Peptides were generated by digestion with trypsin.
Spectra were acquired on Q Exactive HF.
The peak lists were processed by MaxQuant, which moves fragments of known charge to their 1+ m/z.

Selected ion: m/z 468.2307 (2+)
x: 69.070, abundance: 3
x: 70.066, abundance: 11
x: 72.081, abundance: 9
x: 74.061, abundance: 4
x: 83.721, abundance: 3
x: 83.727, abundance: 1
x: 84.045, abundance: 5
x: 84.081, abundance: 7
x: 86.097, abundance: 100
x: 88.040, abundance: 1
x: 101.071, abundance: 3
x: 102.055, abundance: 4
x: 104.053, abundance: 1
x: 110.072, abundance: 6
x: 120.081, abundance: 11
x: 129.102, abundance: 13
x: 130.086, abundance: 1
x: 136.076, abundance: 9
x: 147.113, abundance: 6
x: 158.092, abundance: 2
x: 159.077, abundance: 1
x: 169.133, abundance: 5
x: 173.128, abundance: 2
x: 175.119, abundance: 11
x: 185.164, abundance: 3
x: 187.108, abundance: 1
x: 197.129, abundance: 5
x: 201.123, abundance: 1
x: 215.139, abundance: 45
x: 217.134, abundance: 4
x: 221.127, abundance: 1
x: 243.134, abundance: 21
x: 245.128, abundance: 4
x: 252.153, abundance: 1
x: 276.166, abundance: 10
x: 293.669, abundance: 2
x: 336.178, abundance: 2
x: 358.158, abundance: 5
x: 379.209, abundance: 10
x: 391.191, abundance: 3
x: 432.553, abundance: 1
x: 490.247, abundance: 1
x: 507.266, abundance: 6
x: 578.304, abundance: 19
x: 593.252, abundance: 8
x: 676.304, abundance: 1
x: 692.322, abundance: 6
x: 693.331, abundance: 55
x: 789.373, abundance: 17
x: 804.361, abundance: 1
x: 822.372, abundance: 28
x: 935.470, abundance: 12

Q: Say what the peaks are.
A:
  86.10 immonium L/I
  693.33 y(6)
  215.14 a(2)
  822.37 y(7)
  243.13 b(2)
  578.30 y(5)
  175.12 y(1)
  120.08 immonium F
  379.21 y(3)
  507.27 y(4)
  84.05 immonium E-H2O
  358.16 b(3)
  102.06 immonium E
  101.07 immonium Q
  158.09 y(1)-NH3
  676.30 y(6)-NH3
  804.36 y(7)-H2O
  88.04 immonium D

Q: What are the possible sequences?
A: IEDAQGFR (99%)

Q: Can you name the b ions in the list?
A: b2 and b3.

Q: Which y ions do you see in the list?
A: y1, y3, y4, y5, y6 and y7.